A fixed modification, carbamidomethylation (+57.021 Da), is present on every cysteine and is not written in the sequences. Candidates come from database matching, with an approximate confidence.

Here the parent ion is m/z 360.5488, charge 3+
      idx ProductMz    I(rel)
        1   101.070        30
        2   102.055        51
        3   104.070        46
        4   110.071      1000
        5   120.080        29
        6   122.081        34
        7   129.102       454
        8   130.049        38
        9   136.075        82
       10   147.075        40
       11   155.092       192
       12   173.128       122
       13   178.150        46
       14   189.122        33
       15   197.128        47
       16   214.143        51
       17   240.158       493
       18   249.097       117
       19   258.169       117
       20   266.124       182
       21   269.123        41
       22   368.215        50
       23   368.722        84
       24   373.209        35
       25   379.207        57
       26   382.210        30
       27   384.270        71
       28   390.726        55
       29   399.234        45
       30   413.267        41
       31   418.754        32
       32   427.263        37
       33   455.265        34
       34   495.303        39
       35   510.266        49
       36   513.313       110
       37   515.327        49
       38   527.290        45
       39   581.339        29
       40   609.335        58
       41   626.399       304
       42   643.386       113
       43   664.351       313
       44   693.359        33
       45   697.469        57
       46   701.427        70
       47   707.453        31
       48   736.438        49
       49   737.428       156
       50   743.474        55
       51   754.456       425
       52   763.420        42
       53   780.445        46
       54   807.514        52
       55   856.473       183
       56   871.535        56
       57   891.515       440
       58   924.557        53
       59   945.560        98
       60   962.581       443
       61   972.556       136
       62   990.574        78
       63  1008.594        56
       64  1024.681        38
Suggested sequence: HQIERVKVA
Confidence: 99%
Modified residues: none
Elemental formula: C47H82N16O13
Calculated mass: 1078.6247 Da
Backbone bonds with an ion: 6 of 8
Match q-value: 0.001
Measured neutral mass: 1078.625 Da
Order not fixed by the main ion series: H1-Q2, E4-R5
Ion assignments: 101.070 -> imm Q, 102.055 -> imm E, 110.071 -> imm H, 189.122 -> y2, 249.097 -> b2-NH3, 266.124 -> b2, 373.209 -> b6-H2O++, 379.207 -> b3, 382.210 -> b6++, 384.270 -> int. RVK, 399.234 -> int. IER, 513.313 -> int. ERVK, 527.290 -> int. QIER, 664.351 -> b5, 701.427 -> y6, 763.420 -> b6, 891.515 -> b7, 924.557 -> y8-H2O, 962.581 -> a8, 972.556 -> b8-H2O, 990.574 -> b8

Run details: Recorded for this sample: organism: Homo sapiens infected with Mycobacterium bovis BCG; strain: THP-1; material: macrophage-like cells (PMA-differentiated); treatment: infection with BCG-GFP; extract: HLA class I-bound peptides (W6/32 immunoprecipitation); fraction: pooled odd HPLC fractions. Prep note: protease digestion skipped. For these measurements the instrument was Orbitrap Fusion Lumos.